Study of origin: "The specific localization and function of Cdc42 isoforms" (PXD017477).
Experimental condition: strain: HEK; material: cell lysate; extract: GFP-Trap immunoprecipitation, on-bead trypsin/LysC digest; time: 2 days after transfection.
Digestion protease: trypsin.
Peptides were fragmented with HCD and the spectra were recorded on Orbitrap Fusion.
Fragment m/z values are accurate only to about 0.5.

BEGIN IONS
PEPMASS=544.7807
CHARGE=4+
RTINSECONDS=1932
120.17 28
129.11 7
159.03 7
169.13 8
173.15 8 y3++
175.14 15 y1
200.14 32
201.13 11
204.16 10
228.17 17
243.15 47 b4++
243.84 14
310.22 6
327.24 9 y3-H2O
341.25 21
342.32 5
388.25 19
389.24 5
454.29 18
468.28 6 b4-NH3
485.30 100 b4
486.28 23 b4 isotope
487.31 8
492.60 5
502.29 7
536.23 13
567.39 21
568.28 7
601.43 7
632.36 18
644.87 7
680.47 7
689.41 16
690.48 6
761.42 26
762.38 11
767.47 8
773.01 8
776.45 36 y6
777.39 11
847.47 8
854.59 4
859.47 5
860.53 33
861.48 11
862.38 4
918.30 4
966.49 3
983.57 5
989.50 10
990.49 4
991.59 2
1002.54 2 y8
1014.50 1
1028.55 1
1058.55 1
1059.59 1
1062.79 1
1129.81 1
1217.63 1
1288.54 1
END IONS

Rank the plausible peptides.
LDQKYEMHELLRQM[Oxidation]GIR
Conf.: very high, 98%

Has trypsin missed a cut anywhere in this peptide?
Cleavage did not occur after K4 and R12; the total is 2.

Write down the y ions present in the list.
y1, y3, y6 and y8.

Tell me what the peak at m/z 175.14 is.
Ion y1 is the peak at m/z 175.14: the last residue (R), charge 1+.

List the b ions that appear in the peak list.
b4.